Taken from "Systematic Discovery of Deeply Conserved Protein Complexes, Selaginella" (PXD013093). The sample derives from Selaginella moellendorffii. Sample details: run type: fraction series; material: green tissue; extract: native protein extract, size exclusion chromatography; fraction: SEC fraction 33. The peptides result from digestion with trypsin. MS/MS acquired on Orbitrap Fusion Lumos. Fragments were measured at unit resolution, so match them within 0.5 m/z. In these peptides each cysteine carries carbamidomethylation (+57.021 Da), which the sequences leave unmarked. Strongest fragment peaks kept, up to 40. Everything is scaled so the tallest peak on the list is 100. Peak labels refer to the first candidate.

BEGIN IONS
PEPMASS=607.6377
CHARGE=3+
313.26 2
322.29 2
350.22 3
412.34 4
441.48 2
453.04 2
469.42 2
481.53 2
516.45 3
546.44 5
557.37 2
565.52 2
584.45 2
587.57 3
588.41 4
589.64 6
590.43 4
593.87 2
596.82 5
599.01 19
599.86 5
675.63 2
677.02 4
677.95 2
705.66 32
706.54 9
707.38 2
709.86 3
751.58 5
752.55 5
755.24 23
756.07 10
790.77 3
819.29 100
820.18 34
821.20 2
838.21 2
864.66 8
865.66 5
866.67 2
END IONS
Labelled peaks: 677.02 y12^2, 705.66 y13^2 +G, 755.24 y14^2 +V, 819.29 y16^2 +GA, 412.34 b5, 516.45 b11^2
Peptide call: AIGAVGFIMGNDADGKER
Conf.: 0.99
Monoisotopic mass: 1819.8887 Da; Intensity explained: 50%; Bonds covered: 5 of 17; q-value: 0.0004; Stretches of unproven order: A1-I2, G3-A4, F7-N11, D12-R18